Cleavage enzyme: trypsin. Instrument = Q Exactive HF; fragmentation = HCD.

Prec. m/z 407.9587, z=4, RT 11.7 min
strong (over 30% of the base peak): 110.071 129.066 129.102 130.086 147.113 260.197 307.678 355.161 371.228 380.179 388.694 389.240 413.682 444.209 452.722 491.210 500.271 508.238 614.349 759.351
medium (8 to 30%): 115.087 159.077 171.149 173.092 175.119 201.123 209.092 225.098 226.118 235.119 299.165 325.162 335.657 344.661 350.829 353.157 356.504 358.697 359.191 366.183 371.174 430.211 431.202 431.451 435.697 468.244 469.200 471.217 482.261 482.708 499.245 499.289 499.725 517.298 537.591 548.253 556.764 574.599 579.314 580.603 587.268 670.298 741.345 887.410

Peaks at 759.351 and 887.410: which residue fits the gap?
The gap amounts to 128.059; the matching residue is glutamine (Q) at residue mass 128.059.

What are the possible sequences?
GASHPHTAQQPQELK
Confidence in the match: 0.99

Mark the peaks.
147.113 (y1+), 260.197 (y2+), 389.240 (y3+), 517.298 (y4+), 614.349 (y5+), 307.678 (y5++), 129.066 (b2+), 353.157 (b4+), 587.268 (b6+), 344.661 (b7++), 759.351 (b8+), 380.179 (b8++), 887.410 (b9+), 444.209 (b9++), 508.238 (b10++), 556.764 (b11++), 129.102 (y1-H2O+), 130.086 (y1-NH3+), 371.228 (y3-H2O+), 499.289 (y4-H2O+), 500.271 (y4-NH3+), 299.165 (y5-NH3++), 670.298 (b7-H2O+), 335.657 (b7-H2O++), 741.345 (b8-H2O+), 371.174 (b8-H2O++), 435.697 (b9-NH3++), 499.725 (b10-NH3++), 548.253 (b11-NH3++), 325.162 (a4+), 159.077 (int AS), 173.092 (int TA), 225.098 (int SH), 226.118 (int QP), 235.119 (int HP), 355.161 (int PQE), 468.244 (int PQEL), 110.071 (Imm-H)